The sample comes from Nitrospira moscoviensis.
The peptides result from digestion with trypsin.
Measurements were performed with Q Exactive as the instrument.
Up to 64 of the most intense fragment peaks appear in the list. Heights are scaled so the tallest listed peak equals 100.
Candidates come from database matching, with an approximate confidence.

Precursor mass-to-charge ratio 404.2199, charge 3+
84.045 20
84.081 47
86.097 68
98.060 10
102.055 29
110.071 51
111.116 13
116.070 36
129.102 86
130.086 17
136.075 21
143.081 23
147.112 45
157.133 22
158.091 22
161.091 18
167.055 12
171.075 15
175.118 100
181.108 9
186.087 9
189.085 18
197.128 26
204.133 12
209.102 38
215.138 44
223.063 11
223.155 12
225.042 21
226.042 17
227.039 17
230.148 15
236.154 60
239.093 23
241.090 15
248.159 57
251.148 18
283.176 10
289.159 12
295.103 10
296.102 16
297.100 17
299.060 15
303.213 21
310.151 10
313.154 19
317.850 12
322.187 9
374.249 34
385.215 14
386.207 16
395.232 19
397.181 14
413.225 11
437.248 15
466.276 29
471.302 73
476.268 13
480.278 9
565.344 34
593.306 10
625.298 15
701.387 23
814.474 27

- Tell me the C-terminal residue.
  Arginine, symbol R.

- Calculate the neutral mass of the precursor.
  It comes to 1209.638 Da, via (m/z − 1.00728) × 3.

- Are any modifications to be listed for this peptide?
  Nope.

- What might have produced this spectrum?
  STAHLTEPAKR
Confidence: secure, 99%

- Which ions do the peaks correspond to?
  175.118 (y1) | 303.213 (y2) | 374.249 (y3) | 471.302 (y4) | 236.154 (y4(2+)) | 701.387 (y6) | 814.474 (y7) | 476.268 (y8(2+)) | 317.850 (y8(3+)) | 189.085 (b2) | 397.181 (b4) | 158.091 (y1-NH3) | 171.075 (b2-H2O) | 593.306 (b6-H2O) | 161.091 (a2) | 310.151 (internal-TAH) | 322.187 (internal-AHL) | 84.045 (imm. E-H2O) | 84.081 (imm. K-NH3) | 86.097 (imm. L/I) | 102.055 (imm. E) | 110.071 (imm. H)